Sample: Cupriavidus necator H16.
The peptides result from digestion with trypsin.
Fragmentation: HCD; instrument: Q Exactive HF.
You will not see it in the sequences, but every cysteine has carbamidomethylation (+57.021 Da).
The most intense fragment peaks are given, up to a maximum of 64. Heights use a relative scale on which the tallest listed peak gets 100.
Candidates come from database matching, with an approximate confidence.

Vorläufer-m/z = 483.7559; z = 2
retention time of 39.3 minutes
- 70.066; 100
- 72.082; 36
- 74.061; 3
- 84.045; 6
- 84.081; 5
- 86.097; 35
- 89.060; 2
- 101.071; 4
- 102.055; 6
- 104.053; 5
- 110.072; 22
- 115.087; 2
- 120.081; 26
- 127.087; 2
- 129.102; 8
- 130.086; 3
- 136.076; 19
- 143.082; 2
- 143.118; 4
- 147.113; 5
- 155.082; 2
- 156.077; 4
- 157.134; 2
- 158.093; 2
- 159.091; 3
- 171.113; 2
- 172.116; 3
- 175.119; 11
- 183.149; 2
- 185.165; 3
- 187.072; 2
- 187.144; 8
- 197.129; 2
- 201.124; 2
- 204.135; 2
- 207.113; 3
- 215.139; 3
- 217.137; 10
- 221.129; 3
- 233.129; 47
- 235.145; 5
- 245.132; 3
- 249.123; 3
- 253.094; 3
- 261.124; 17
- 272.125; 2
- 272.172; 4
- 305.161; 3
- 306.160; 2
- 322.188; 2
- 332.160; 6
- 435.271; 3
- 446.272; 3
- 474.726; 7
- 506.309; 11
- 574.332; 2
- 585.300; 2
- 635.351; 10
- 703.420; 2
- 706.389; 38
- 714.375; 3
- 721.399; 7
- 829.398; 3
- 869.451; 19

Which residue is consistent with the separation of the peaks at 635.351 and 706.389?
The interval measures 71.038 and matches alanine (A), residue mass 71.037.

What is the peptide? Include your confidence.
PYAEALFR (99%)

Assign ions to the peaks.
[(70.066, "imm P"), (233.129, "a2+"), (706.389, "y6+"), (86.097, "imm L/I"), (120.081, "imm F"), (136.076, "imm Y"), (869.451, "y7+"), (261.124, "b2+"), (175.119, "y1+"), (506.309, "y4+"), (635.351, "y5+"), (84.045, "imm E-H2O"), (102.055, "imm E"), (332.160, "b3+"), (305.161, "y2-NH3+"), (435.271, "y3+"), (322.188, "y2+"), (272.125, "AEA internal"), (158.093, "y1-NH3+")]

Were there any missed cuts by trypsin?
None were missed.

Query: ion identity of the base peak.
Ion imm P is the peak at m/z 70.066: the immonium ion of proline.